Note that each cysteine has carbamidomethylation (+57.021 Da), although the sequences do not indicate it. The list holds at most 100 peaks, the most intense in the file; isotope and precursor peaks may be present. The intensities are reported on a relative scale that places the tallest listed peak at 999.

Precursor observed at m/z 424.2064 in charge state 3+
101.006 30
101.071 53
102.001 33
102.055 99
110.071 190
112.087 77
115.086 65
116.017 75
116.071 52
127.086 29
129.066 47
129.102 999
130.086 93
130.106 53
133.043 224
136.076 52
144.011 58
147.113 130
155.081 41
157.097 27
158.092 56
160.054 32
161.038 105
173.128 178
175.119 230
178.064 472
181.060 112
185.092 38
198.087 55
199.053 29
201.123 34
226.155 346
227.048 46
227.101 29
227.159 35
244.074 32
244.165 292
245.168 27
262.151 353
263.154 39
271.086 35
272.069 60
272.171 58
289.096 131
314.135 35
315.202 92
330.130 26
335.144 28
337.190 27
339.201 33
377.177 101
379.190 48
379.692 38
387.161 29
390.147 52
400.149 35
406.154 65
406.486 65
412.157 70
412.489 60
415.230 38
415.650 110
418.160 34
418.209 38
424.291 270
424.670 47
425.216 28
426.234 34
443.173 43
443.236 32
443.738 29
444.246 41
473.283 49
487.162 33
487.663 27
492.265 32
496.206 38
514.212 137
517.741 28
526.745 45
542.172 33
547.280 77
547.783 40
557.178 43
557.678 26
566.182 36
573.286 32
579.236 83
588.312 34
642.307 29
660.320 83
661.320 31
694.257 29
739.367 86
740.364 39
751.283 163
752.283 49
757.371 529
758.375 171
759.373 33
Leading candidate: CQPKPSEEAPK (prob. 90%)
PTMs: only the fixed ones; Chemical formula: C53H87N15O19S; Precursor error: -3.9 ppm; Backbone bonds with an ion: 9 of 10; Organism: Homo sapiens; Neutral mass: 1269.597 Da; Order not fixed by the main ion series: C1-Q2
Matched peaks:
Q immonium	101.071
E immonium	102.055
y1-18	129.102
y1-17	130.086
y1-18 isotope	130.106
a1	133.043
y1	147.113
y2-18	226.155
y2-18 isotope	227.159
y2	244.165
y2 isotope	245.168
b2-18	271.086
b2-17	272.069
b2	289.096
internal-PSE	314.135
y3	315.202
internal-EEA	330.130
y7^2+	379.190
y7^2+ isotope	379.692
y4-18	426.234
internal-PSEE	443.173
y8^2+	443.236
y8^2+ isotope	443.738
y4	444.246
internal-PSEEA	514.212
y10-17^2+	547.280
y10-17^2+ isotope	547.783
y5	573.286
y6-18	642.307
y6	660.320
y6 isotope	661.320
y7-18	739.367
y7-18 isotope	740.364
y7	757.371
y7 isotope	758.375
y7 2nd isotope	759.373

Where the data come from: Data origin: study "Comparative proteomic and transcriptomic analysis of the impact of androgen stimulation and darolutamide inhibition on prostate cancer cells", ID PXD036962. The sample was sourced from Homo sapiens. The protease here was trypsin. Mass spectrometer Q Exactive Plus, fragmentation HCD.